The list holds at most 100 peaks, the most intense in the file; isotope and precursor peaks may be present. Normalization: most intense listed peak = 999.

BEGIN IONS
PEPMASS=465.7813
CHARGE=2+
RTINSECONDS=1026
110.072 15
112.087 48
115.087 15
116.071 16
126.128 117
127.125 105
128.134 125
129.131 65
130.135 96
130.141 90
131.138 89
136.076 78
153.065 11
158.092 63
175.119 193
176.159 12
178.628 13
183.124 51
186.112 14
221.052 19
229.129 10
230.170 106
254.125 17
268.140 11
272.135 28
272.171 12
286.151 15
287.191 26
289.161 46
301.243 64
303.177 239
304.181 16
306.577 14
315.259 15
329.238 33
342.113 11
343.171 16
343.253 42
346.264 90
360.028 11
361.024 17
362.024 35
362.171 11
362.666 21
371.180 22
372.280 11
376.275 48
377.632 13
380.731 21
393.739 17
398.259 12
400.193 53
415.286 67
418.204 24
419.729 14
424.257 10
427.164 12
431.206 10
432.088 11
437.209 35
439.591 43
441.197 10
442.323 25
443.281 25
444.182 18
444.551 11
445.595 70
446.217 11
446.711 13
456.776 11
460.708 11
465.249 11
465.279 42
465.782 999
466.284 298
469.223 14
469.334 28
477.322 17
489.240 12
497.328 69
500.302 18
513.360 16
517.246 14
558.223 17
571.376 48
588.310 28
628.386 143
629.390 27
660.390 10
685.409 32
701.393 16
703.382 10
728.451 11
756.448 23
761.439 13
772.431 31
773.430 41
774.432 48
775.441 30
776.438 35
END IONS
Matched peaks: precursor(2+) (465.782), precursor(2+) iso1 (466.284), y3 (303.177), y1 (175.119), b4 (628.386), tag reporter (128.134), tag reporter (126.128), cleaved tag (230.170), tag reporter (127.125), tag reporter (130.135), tag reporter (130.141), tag reporter (131.138), tag reporter (129.131), y1-17 (158.092), y4-18 (400.193), immonium R-17 (112.087), b1 (343.253), b5 (685.409), y6 (588.310), b4 iso1 (629.390), b2 (442.323), y4 (418.204), b6 (756.448), b3 (513.360), y3 iso1 (304.181), a1 (315.259), y3-17 (286.151), y5 (489.240), precursor-18(2+) (456.776), a6 (728.451), y2-17 (229.129)
Proposed peptide: [+229.1629]-LVADGAR (99%)
Modifications: a TMT 6/10/11-plex tag on the N-terminus | Matched intensity: 64% | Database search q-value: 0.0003 | Precursor neutral mass: 929.548 Da | Order not fixed by the main ion series: none

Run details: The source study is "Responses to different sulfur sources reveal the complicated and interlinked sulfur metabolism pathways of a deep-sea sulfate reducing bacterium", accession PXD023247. Organism: Oceanidesulfovibrio marinus. Conditions of this sample: run type: fraction series; strain: CS1; material: cells. The proteins underwent trypsin digestion. Measured on Q Exactive Plus (HCD).